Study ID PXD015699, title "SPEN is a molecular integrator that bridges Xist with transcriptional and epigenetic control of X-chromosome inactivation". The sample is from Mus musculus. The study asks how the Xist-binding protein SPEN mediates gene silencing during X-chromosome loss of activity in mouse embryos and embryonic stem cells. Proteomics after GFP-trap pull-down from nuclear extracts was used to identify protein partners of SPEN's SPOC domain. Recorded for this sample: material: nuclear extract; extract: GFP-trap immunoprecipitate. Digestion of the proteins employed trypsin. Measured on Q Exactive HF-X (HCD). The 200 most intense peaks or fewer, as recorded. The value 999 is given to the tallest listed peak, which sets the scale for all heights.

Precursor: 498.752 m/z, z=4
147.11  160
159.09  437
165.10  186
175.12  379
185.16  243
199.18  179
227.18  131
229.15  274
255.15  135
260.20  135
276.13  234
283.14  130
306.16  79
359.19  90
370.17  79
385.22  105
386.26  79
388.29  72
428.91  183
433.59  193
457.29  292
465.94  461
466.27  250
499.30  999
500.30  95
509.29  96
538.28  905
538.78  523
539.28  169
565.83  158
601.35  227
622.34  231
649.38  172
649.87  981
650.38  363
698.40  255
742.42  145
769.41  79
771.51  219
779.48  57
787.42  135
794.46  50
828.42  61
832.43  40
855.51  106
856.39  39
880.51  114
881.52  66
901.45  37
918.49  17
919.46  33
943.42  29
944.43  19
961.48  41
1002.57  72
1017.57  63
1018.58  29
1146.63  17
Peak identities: 147.11 is y1 +K, 260.20 is y2 +L, 388.29 is y3 +K, 880.51 is y7, 1017.57 is y8 +H, 509.29 is y8^2+, 1146.63 is y9 +E, 622.34 is y10^2+ +P, 276.13 is b2 +FQ, 159.09 is immonium W, 881.52 is y7 M+1, 1018.58 is y8 M+1
Matches: {"FQEAWSPEHTYLDKLK": "99%"}
Modified residues: none
Elemental formula: C93H134N22O27
Monoisotopic mass: 1990.9789 Da
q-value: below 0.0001
Protein: MPN domain-containing protein (Mpnd, Q3TV65)